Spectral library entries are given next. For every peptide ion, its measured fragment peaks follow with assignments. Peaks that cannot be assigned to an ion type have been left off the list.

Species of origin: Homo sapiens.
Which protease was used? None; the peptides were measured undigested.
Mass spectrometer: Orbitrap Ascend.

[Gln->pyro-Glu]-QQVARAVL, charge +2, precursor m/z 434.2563
<peaks>
132.102[28] (y(1)),
212.103[12] (a(2)),
223.071[8] (b(2)-17),
228.146[17] (int AR),
240.098[43] (b(2)),
275.143[6] (b(5)-17^2),
283.656[8] (b(5)^2),
311.173[12] (a(3)),
327.215[6] (int VAR),
339.167[28] (b(3)),
458.309[15] (y(4)),
529.346[69] (y(5)),
566.305[53] (b(5)),
609.346[43] (a(6)),
628.414[63] (y(6)),
637.341[100] (b(6)),
708.416[59] (a(7)),
736.410[94] (b(7))
</peaks>
Reliability: 0.99

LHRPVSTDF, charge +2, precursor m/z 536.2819
<peaks>
110.071[10] (imm(H)),
120.081[17] (imm(F)),
166.086[14] (y(1)),
171.077[3] (int ST-18),
189.087[5] (int ST),
217.082[3] (int TD),
251.150[14] (b(2)),
281.113[13] (y(2)),
336.701[3] (b(6)-18^2),
345.706[5] (b(6)^2),
407.251[11] (b(3)),
444.740[9] (b(8)-18^2),
470.737[4] (y(8)-18^2),
527.280[6] (prec-18^2),
575.378[5] (a(5)),
603.373[8] (b(5)),
665.316[8] (y(6)),
672.397[6] (b(6)-18),
690.403[5] (b(6)),
773.440[8] (b(7)-18),
791.453[8] (b(7)),
821.417[36] (y(7)),
906.479[100] (b(8)),
958.479[42] (y(8))
</peaks>
Reliability: 0.99

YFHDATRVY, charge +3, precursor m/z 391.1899
<peaks>
110.071[17] (imm(H)),
120.081[16] (imm(F)),
136.076[100] (imm(Y)),
182.082[6] (y(1)),
400.163[5] (int FHD),
437.251[5] (y(3)),
487.229[6] (b(8)-17^2),
538.299[13] (y(4)),
609.337[26] (y(5)),
724.364[68] (y(6)),
861.426[61] (y(7)),
1008.494[24] (y(8))
</peaks>
Reliability: 0.99

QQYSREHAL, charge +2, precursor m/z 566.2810
<peaks>
110.071[20] (imm(H)),
136.076[13] (imm(Y)),
203.140[6] (y(2)),
239.115[8] (b(2)-18),
240.098[10] (b(2)-17),
257.124[8] (b(2)),
340.199[5] (y(3)),
456.210[14] (b(7)-18^2),
465.216[15] (b(7)^2),
491.729[17] (b(8)-18^2),
502.254[5] (y(8)^2),
645.311[4] (b(5)-18),
712.376[15] (y(6)),
775.340[19] (b(6)-17),
792.362[5] (b(6)),
875.438[79] (y(7)),
912.392[100] (b(7)-17),
929.425[7] (b(7)),
983.435[57] (b(8)-17),
1000.461[50] (b(8))
</peaks>
Reliability: 0.99

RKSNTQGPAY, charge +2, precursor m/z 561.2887
<peaks>
136.076[2] (imm(Y)),
182.082[2] (y(1)),
226.119[2] (int GPA),
253.119[1] (y(2)),
350.171[6] (y(3)),
407.193[5] (y(4)),
426.228[1] (b(8)-18^2),
435.232[1] (b(8)^2),
569.317[1] (b(5)-18),
587.327[3] (b(5)),
687.393[2] (a(6)),
698.362[1] (b(6)-17),
715.385[17] (b(6)),
744.414[1] (a(7)),
754.398[2] (b(7)-18),
755.385[2] (b(7)-17),
772.407[15] (b(7)),
912.499[10] (a(9)),
940.501[14] (b(9)),
1121.576[100] (prec)
</peaks>
Reliability: 0.99

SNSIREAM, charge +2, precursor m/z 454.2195
<peaks>
150.058[26] (y(1)),
185.056[11] (b(2)-17),
202.082[14] (b(2)),
271.103[7] (b(3)-18),
272.087[7] (b(3)-17),
506.239[26] (y(4)),
541.273[4] (b(5)-17),
619.322[23] (y(5)),
670.317[9] (b(6)-17),
687.342[8] (b(6)),
706.355[100] (y(6)),
741.354[12] (b(7)-17),
803.379[7] (y(7)-17),
820.405[4] (y(7))
</peaks>
Reliability: 0.99